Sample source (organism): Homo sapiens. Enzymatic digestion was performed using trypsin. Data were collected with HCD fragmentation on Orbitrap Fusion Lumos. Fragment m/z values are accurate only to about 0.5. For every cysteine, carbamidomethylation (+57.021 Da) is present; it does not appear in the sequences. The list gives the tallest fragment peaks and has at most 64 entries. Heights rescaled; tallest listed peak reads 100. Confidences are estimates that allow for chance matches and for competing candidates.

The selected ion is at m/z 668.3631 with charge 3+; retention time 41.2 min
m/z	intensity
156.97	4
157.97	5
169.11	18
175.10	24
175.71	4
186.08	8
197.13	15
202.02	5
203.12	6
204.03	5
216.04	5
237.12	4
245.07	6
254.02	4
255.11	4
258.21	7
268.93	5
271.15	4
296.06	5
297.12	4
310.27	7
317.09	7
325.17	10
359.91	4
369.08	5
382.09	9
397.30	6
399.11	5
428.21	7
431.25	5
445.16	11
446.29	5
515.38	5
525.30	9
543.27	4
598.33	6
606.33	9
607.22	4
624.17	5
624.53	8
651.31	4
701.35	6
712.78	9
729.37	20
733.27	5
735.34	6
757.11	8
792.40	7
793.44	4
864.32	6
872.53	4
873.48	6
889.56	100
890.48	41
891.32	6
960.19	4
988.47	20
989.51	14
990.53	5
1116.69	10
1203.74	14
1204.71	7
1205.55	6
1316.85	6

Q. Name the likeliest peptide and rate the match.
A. MANSSPVLSKVPGYGLQVR
Posterior probability: 99%
Alternatives: none

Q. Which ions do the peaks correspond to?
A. {"175.10": "y1", "186.08": "b2-NH3 or y5-NH3+++", "203.12": "b2", "258.21": "y4++", "317.09": "b3", "445.16": "y8++", "515.38": "y4", "606.33": "b12++", "735.34": "y6", "757.11": "y14++", "872.53": "y8-NH3", "889.56": "y8", "890.48": "y8 iso1", "988.47": "y9", "989.51": "y9 iso1", "1116.69": "y10", "1203.74": "y11", "1204.71": "y11 iso1", "1316.85": "y12"}

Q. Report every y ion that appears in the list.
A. y1, y4, y6, y8, y9, y10, y11, y12 and y14.